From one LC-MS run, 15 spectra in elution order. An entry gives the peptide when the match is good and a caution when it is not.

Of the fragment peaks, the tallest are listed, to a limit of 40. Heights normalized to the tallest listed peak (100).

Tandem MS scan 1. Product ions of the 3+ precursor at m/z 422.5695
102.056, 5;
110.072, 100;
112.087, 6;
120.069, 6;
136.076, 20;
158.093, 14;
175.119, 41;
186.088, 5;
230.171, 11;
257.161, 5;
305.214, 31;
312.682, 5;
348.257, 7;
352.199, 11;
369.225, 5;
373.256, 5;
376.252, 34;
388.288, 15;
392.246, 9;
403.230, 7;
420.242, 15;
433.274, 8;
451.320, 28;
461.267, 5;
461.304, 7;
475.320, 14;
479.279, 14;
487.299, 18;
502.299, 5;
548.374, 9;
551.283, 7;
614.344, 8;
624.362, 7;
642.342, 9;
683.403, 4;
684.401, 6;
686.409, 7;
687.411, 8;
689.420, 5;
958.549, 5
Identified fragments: imm. H 110.072, imm. R-NH3 112.087, imm. Y 136.076, y(1)-NH3 158.093, y(1) 175.119, y(2)-NH3 257.161, whole tag 305.214, y(5)²⁺ 312.682, y(3) 373.256, b(1) 392.246, b(2)-H2O 461.267, b(2) 479.279, y(4) 487.299, a(3) 614.344, y(5) 624.362, b(3) 642.342
Top hit: [TMTpro]-SSYHNVVR
ID confidence: 0.99
Cleavages seen: 6 of 7 | Neutral mass: 1264.687 Da

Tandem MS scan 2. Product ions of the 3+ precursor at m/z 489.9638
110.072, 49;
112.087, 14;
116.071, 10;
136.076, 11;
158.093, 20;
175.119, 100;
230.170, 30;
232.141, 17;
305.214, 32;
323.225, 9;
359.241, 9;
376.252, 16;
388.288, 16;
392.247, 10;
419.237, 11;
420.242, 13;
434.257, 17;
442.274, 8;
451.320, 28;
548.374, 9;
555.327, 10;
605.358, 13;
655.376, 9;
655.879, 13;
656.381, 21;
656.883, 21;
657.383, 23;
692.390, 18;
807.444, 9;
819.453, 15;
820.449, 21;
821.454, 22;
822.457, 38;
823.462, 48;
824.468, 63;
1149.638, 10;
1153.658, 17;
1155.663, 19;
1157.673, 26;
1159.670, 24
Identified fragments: imm. R-NH3 112.087, y(1)-NH3 158.093, y(1) 175.119, whole tag 305.214, y(3) 359.241, b(4)²⁺ 555.327
Top hit: [TMTpro]-K[TMTpro]NEELAR
ID confidence: 0.90
Cleavages seen: 2 of 6 | Neutral mass: 1466.870 Da

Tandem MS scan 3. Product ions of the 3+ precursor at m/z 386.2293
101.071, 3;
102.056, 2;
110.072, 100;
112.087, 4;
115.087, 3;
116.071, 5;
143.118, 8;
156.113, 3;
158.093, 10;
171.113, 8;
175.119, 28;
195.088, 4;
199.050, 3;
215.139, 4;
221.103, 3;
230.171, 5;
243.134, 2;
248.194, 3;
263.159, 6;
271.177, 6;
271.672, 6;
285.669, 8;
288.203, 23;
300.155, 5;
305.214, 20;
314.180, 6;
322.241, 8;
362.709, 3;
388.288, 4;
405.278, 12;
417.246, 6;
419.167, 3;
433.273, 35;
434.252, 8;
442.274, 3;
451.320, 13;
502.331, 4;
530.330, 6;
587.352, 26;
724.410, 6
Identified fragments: imm. Q 101.071, imm. E 102.056, imm. H 110.072, imm. R-NH3 112.087, internal GI-CO 143.118, y(1)-NH3 158.093, internal GI 171.113, y(1) 175.119, internal HG 195.088, internal IE-CO 215.139, internal IE 243.134, y(2)-NH3 271.177, b(2)²⁺ 285.669, y(2) 288.203, internal GIE 300.155, whole tag 305.214, b(3)²⁺ 314.180, y(6)²⁺ 362.709, a(1) 405.278, y(3) 417.246, b(1) 433.273, y(4) 530.330, y(5) 587.352, y(6) 724.410
Top hit: [TMTpro]-QHGIEIR
ID confidence: 0.99
Cleavages seen: 6 of 6 | Neutral mass: 1155.666 Da

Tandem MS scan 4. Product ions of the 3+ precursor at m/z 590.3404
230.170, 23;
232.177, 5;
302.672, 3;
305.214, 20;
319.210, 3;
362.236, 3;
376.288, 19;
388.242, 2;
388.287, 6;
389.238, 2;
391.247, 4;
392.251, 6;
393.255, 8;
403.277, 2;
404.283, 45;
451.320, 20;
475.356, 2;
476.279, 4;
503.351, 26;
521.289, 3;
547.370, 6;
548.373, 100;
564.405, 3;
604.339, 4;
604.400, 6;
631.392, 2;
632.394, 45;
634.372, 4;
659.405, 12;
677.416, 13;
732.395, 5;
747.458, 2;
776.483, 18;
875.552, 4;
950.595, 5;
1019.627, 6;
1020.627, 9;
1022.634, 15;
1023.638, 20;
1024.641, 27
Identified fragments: whole tag 305.214, b(1) 362.236, y(1) 451.320, b(2) 476.279, y(2) 564.405, b(3) 604.339, b(4) 732.395
Top hit: [TMTpro]-GNQQVTGDTIK[TMTpro]
ID confidence: 0.90
Cleavages seen: 6 of 10 | Neutral mass: 1767.999 Da

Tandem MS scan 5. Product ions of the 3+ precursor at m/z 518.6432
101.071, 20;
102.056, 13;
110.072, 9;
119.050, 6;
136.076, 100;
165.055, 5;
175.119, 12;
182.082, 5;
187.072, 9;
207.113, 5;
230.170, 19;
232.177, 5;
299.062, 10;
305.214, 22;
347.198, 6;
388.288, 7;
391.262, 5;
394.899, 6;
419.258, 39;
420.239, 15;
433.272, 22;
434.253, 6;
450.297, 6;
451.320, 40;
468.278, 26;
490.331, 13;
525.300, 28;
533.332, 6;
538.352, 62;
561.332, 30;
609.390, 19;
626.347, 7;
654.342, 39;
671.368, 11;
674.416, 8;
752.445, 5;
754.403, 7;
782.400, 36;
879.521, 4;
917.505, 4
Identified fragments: imm. Q 101.071, whole tag 305.214, b(1) 433.272, y(1) 451.320, a(2) 533.332, y(2) 538.352, b(2) 561.332, b(3) 674.416, y(4) 752.445, b(5) 917.505
Top hit: [TMTpro]-QQLQDVSK[TMTpro]
ID confidence: 0.99
Cleavages seen: 7 of 7 | Neutral mass: 1552.908 Da

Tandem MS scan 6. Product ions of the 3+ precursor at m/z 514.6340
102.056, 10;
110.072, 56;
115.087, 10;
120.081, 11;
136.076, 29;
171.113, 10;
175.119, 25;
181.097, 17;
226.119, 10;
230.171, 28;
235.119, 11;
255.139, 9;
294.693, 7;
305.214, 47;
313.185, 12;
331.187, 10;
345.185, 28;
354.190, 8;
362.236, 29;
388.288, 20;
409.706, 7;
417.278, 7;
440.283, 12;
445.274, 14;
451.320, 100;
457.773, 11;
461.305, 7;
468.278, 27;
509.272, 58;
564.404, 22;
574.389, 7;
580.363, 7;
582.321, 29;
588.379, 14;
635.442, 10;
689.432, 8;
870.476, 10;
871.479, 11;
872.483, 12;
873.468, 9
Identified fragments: imm. E 102.056, whole tag 305.214, b(1) 362.236, b(2)-CH4SO 445.274, y(1) 451.320, b(2) 509.272, y(2) 564.404, y(8)-NH3²⁺ 582.321, y(3) 635.442
Top hit: [TMTpro]-GM[Oxidation]PTEAALK[TMTpro]
ID confidence: 0.99
Cleavages seen: 5 of 8 | Neutral mass: 1540.880 Da

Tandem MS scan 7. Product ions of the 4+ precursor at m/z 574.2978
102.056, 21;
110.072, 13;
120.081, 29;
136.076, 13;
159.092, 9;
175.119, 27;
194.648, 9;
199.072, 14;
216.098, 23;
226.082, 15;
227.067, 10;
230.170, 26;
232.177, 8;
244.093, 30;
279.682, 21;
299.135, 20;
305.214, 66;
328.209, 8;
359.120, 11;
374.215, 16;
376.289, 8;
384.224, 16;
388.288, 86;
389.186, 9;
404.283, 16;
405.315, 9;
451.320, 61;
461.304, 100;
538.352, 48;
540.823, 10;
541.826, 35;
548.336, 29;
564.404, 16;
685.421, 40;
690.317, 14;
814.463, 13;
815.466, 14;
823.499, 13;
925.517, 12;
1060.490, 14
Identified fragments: y(1) 175.119, internal PSGG 299.135, whole tag 305.214, y(3) 374.215, a(1) 376.289, b(1) 404.283, b(2) 461.304, y(6) 690.317, b(6) 823.499
Top hit: [TMTpro]-VGPPPAPSGGLPGTDNSDQAR
ID confidence: 0.90
Cleavages seen: 6 of 20 | Neutral mass: 2293.162 Da

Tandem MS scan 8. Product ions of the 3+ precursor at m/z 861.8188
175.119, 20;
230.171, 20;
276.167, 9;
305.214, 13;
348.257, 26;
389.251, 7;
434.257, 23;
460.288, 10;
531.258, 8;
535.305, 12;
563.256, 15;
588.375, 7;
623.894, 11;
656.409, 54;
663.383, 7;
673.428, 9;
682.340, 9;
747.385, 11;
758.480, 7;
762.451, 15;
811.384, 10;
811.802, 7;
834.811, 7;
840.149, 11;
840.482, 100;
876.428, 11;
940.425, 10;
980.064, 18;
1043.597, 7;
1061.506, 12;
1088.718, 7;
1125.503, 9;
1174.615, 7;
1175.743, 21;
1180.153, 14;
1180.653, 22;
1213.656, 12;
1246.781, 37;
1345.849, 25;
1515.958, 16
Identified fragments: y(1) 175.119, y(2) 276.167, whole tag 305.214, y(3) 389.251, b(1) 434.257, y(4) 460.288, b(2) 535.305, y(8)²⁺ 588.375, y(9)²⁺ 623.894, y(6) 656.409, y(10)²⁺ 673.428, b(3) 682.340, b(4)-CH4SO 747.385, y(12)²⁺ 758.480, b(4) 811.384, precursor-CH4SO³⁺ 840.482, b(5)-CH4SO 876.428, b(5) 940.425, b(7)-CH4SO 1061.506, y(7) 1088.718, b(7) 1125.503, y(8) 1175.743, y(9) 1246.781, y(10) 1345.849, y(12) 1515.958
Top hit: [TMTpro]-ETM[Oxidation]EEQGLVASK[TMTpro]PVAITR
ID confidence: 0.99
Cleavages seen: 16 of 17 | Neutral mass: 2582.435 Da

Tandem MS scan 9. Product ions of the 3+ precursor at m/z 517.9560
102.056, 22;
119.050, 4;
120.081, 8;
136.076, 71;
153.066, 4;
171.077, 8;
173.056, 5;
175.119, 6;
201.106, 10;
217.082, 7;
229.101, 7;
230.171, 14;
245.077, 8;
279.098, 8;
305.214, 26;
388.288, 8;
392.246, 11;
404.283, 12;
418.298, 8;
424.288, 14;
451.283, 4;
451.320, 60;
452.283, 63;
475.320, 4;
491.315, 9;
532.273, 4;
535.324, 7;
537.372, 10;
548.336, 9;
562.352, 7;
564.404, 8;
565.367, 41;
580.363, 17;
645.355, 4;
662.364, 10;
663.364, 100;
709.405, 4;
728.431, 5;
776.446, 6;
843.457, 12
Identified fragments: imm. E 102.056, imm. F 120.081, imm. Y 136.076, internal DE-CO 217.082, internal DE 245.077, internal YD 279.098, whole tag 305.214, a(1) 424.288, y(1) 451.320, b(1) 452.283, a(2) 537.372, y(2)-H2O 562.352, b(2) 565.367, y(2) 580.363, y(3) 709.405, b(3) 728.431, b(4) 843.457
Top hit: [TMTpro]-FIYDEEK[TMTpro]
ID confidence: 0.99
Cleavages seen: 6 of 6 | Neutral mass: 1550.846 Da

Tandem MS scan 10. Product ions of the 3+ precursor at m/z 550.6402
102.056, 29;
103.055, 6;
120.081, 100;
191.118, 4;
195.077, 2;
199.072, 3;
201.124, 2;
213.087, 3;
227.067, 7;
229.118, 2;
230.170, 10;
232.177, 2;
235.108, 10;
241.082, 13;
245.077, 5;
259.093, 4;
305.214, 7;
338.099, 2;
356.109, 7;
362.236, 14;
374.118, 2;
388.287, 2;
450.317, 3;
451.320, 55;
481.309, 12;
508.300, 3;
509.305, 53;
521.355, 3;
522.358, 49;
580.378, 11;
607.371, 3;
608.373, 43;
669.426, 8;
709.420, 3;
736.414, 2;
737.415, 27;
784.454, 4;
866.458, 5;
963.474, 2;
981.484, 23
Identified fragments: imm. E 102.056, imm. F 120.081, internal VE-CO 201.124, internal ED-H2O 227.067, internal VE 229.118, internal EE-H2O 241.082, internal ED 245.077, internal EE 259.093, whole tag 305.214, internal EED-H2O 356.109, b(1) 362.236, internal EED 374.118, y(1) 451.320, a(2) 481.309, b(2) 509.305, y(2) 522.358, a(3) 580.378, b(3) 608.373, y(3) 669.426, a(4) 709.420, b(4) 737.415, y(4) 784.454, b(5) 866.458, b(6)-H2O 963.474, b(6) 981.484
Top hit: [TMTpro]-GFVEEDFAK[TMTpro]
ID confidence: 0.99
Cleavages seen: 8 of 8 | Neutral mass: 1648.899 Da

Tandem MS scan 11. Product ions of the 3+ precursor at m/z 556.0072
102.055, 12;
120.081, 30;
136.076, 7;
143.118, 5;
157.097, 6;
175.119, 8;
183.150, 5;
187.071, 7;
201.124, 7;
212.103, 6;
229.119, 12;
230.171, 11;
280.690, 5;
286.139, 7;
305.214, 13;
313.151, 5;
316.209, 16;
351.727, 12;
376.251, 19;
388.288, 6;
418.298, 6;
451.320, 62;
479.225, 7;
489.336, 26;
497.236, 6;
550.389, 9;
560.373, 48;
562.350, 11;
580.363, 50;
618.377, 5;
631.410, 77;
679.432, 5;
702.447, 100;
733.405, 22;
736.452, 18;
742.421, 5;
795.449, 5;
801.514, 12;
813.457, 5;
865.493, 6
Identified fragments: imm. E 102.055, internal GV 157.097, internal EG 187.071, internal VE-CO 201.124, internal VE 229.119, internal VEG 286.139, whole tag 305.214, b(1) 376.251, y(1) 451.320, b(2) 489.336, b(3) 560.373, y(2)-H2O 562.350, y(2) 580.363, b(4) 631.410, y(3) 679.432, b(5) 702.447, y(4) 736.452, b(6) 801.514, y(5) 865.493
Top hit: [TMTpro]-AIAAAVEGVEK[TMTpro]
ID confidence: 0.95
Also possible: [TMTpro]-ALAAAVEGVEK[TMTpro], 0.05
The I/L forms fit the peaks equally well.
Cleavages seen: 10 of 10 | Neutral mass: 1665.000 Da

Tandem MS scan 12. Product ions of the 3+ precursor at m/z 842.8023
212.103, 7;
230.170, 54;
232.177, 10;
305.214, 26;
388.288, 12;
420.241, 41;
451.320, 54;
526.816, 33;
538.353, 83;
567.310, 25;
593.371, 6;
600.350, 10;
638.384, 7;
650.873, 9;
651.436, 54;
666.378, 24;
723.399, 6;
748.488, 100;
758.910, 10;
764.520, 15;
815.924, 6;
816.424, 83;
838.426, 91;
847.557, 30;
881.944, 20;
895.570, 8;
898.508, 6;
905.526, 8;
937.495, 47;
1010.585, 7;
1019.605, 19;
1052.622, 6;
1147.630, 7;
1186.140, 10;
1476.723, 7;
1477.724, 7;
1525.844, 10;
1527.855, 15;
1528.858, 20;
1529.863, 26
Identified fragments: whole tag 305.214, y(1) 451.320, b(4)²⁺ 526.816, y(2) 538.353, b(5)²⁺ 600.350, b(6)²⁺ 650.873, y(3) 651.436, b(8)²⁺ 758.910, y(4) 764.520, b(9)²⁺ 816.424, b(10)²⁺ 881.944, y(6) 1010.585, b(4) 1052.622
Top hit: [TMTpro]-K[TMTpro]EADFTTDDMILSK[TMTpro]
ID confidence: 0.99
Cleavages seen: 9 of 13 | Neutral mass: 2525.385 Da

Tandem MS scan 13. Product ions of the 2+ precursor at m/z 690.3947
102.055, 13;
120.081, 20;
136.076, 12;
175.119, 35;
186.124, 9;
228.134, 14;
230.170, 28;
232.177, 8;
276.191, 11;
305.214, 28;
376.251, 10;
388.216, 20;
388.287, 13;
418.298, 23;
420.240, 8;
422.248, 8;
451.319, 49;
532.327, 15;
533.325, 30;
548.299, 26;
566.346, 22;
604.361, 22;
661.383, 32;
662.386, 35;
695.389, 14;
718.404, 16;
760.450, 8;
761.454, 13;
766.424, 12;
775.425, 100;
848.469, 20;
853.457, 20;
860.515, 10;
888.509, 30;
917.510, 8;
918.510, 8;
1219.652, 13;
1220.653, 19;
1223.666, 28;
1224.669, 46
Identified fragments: imm. E 102.055, y(1) 175.119, whole tag 305.214, b(1) 376.251, y(4) 532.327, b(5) 848.469
Top hit: [TMTpro]-ALETEMLLR
ID confidence: 0.80
Also possible: [TMTpro]-DLETEILSR, 0.10
Different peptides fit this precursor.
Neutral mass: 1378.775 Da

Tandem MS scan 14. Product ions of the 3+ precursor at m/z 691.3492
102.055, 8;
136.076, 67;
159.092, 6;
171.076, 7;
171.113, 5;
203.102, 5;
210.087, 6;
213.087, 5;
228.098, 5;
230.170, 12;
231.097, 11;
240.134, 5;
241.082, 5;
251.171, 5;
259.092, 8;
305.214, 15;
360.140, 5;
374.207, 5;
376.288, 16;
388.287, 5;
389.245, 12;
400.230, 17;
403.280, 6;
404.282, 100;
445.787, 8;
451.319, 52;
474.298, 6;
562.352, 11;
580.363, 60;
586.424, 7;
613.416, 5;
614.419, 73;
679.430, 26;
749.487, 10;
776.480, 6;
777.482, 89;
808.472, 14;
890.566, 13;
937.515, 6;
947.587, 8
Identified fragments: imm. E 102.055, imm. Y 136.076, imm. W 159.092, whole tag 305.214, y(3) 400.230
Top hit: [TMTpro]-YVSAGSIEYWPDPQR
ID confidence: 0.55
Neutral mass: 2071.026 Da

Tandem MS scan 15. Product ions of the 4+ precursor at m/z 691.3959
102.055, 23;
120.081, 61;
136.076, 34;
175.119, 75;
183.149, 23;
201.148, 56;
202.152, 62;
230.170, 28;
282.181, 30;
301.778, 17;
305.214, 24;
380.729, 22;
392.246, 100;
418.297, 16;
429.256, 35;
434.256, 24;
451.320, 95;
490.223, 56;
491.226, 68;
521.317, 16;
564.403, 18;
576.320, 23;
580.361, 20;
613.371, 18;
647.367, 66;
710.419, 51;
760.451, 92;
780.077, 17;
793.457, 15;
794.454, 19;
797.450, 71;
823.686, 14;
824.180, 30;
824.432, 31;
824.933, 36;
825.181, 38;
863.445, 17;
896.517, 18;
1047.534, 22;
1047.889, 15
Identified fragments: imm. E 102.055, y(1) 175.119, internal PIA 282.181, whole tag 305.214, b(1) 434.256, y(5) 613.371, b(3) 647.367, y(6) 710.419, b(4) 760.451, y(7) 797.450, y(8) 896.517
Top hit: [TMTpro]-EVNIPIAVLGAEIDQVSPPELVR
ID confidence: 0.45
Also possible: [TMTpro]-EVNLPIAVLGAEIDQVSPPELVR, 0.45
The I/L forms fit the peaks equally well.
Neutral mass: 2761.554 Da

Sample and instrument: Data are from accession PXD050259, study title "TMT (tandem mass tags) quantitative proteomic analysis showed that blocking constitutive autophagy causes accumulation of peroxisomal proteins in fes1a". Origin (species): Arabidopsis thaliana. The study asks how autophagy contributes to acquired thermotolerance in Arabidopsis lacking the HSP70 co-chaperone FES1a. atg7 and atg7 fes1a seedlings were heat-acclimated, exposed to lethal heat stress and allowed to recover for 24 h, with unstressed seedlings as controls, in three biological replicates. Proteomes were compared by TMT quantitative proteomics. Sample details: material: seedlings; medium: MS solid medium. For digestion, trypsin was used. Data were collected with HCD fragmentation on Q Exactive HF.